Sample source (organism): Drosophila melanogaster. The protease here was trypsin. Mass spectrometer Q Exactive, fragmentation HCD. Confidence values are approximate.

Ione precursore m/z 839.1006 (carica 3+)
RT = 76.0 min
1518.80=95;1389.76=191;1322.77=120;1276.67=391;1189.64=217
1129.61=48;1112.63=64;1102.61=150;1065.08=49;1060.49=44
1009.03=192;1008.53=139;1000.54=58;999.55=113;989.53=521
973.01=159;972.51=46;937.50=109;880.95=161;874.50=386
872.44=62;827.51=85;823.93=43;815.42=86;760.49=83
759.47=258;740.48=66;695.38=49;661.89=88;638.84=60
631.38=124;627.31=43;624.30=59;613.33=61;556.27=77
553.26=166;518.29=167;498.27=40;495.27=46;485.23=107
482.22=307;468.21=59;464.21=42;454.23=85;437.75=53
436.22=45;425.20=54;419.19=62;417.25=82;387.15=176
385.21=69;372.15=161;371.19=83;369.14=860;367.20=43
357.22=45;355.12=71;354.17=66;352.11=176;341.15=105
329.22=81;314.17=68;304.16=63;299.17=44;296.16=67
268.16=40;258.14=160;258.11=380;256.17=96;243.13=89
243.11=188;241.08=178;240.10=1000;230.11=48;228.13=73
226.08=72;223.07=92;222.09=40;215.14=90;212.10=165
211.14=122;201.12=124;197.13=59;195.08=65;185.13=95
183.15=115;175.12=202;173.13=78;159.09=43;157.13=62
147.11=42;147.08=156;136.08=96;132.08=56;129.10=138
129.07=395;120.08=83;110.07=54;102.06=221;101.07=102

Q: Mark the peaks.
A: b2-H2O (240.10) | b3-H2O (369.14) | y8 (989.53) | y11 (1276.67) | y7 (874.50) | b2 (258.11) | b4-H2O (482.22) | y6 (759.47) | a1 (102.06) | y10 (1189.64) | y1 (175.12) | y18^2 iso1 (1009.03) | y12 (1389.76) | int(NQ) (243.11) | b2-NH3 (241.08) | b3 (387.15) | y4 (518.29) | b5-H2O (553.26) | int(NQE) (372.15) | y15^2 (880.95) | y17^2 (973.01) | y9 (1102.61) | y18^2 (1008.53) | int(LS) (201.12) | y5 (631.38) | y16^2 (937.50) | int(LNQE) (485.23) | Q immonium (101.07) | int(LAA) (256.17) | y13 (1518.80) | int(LA) (185.13) | int(LT) (215.14) | int(EL) (243.13) | y14-NH3^2 (815.42) | int(QEL) (371.19) | y3 (417.25) | int(LS-CO) (173.13) | int(LN) (228.13) | int(ELAA) (385.21) | int(ELA) (314.17) | int(ELA-H2O) (296.16) | y2 (304.16) | y15-NH3^2 (872.44) | int(LA-CO) (157.13) | y11^2 (638.84) | int(LT-H2O) (197.13) | b6-H2O (624.30) | y7^2 (437.75) | y19^2 (1065.08) | y12^2 (695.38) | y20^2 (1129.61) | a2 (230.11) | y8^2 (495.27) | int(DKL) (357.22) | int(ALN) (299.17) | y14^2 (823.93)

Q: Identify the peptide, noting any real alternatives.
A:
- EQELAALNQELSSLN[+0.9840]DKLTLER (confidence 0.99)

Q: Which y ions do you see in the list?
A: y1, y2, y3, y4, y5, y6, y7, y8, y9, y10, y11, y12, y13, y14, y15, y16, y17, y18, y19 and y20.